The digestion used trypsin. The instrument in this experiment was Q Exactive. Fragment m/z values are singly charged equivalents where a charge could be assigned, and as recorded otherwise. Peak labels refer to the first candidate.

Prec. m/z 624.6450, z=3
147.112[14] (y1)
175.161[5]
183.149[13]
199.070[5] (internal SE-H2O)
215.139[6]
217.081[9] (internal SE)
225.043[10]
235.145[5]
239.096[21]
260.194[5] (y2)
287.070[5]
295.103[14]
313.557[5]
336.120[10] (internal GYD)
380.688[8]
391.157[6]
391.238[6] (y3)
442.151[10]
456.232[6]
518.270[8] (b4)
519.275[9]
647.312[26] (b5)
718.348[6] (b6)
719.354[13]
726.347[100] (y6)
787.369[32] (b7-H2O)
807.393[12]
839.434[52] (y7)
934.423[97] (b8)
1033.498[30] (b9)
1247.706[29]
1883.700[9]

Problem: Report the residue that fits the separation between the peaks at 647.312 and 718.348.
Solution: Gap: 71.036 | Match: alanine (A) | Residue mass: 71.037

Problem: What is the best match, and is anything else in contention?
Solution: RVFDEASEVLGYDMLK
Confidence in the match: confident